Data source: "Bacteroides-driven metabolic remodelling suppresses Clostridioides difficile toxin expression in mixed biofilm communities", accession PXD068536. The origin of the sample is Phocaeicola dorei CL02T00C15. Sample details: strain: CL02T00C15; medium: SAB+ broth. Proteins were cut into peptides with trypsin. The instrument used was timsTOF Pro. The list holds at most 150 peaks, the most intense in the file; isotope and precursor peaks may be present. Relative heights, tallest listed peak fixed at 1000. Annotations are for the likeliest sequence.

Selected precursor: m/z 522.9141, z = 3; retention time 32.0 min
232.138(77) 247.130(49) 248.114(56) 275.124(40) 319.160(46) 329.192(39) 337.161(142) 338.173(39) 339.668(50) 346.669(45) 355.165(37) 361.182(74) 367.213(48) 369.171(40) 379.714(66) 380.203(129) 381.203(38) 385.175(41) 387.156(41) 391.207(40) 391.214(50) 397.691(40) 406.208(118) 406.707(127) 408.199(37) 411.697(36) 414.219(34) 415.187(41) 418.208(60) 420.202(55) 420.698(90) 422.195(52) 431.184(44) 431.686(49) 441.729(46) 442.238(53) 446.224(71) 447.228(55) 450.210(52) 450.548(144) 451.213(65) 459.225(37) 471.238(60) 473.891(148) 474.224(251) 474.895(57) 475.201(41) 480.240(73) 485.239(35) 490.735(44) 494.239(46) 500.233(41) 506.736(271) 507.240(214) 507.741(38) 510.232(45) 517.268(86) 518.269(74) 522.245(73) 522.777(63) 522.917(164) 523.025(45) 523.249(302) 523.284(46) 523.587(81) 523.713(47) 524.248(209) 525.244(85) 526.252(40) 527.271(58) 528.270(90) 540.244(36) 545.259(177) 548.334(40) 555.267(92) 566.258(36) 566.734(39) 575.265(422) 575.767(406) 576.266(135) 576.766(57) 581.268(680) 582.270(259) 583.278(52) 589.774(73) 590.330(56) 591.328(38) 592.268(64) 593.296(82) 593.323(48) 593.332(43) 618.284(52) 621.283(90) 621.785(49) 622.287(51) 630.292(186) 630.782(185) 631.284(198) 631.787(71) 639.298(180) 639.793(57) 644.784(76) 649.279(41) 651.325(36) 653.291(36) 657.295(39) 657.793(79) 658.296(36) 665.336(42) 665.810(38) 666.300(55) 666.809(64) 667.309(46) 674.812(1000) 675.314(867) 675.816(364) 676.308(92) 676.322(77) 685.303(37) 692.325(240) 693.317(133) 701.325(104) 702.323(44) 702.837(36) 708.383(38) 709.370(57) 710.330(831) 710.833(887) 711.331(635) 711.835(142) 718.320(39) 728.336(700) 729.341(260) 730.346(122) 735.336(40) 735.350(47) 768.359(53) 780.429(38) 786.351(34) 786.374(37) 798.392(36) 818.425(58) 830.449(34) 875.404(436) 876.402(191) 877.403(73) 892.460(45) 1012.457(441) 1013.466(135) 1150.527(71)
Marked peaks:
232.138: y2
247.130: internal-HH-CO
275.124: internal-HH
337.161: internal-AQH
346.669: b6²⁺
361.182: y3
408.199: internal-AAQH
418.208: b4
420.202: b7²⁺
422.195: internal-HHF
450.210: y11³⁺
473.891: y12³⁺
474.224: internal-AQHH
506.736: y8²⁺
507.240: y8²⁺ iso1
507.741: y8²⁺ iso2
527.271: a5
555.267: b5
566.258: y9-H2O²⁺
575.265: y9²⁺
575.767: y9²⁺ iso1
576.266: y9²⁺ iso2
576.766: y9²⁺ iso3
581.268: y5
582.270: y5 iso1
583.278: y5 iso2
630.292: y10-H2O²⁺
630.782: y10-NH3²⁺
631.284: y10-NH3²⁺ iso1
631.787: y10-NH3²⁺ iso2
639.298: y10²⁺
639.793: y10²⁺ iso1
665.810: y11-H2O²⁺
666.300: y11-NH3²⁺
674.812: y11²⁺
675.314: y11²⁺ iso1
675.816: y11²⁺ iso2
676.322: y11²⁺ iso3
692.325: b6
701.325: y12-H2O²⁺
710.330: y12²⁺
710.833: y12²⁺ iso1
711.331: y12²⁺ iso2
711.835: y12²⁺ iso3
728.336: y6
729.341: y6 iso1
730.346: y6 iso2
875.404: y7
876.402: y7 iso1
877.403: y7 iso2
1012.457: y8
1013.466: y8 iso1
Assignment: FAAQHHFFGYEGR
Match confidence: secure, 99%
Mass error: +2.6 ppm; Cleavages seen: 10 of 12; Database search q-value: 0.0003; Protein: Pyrophosphate--fructose 6-phosphate 1-phosphotransferase (pfp, A0AB35C4Z3); Protein positions: 411-423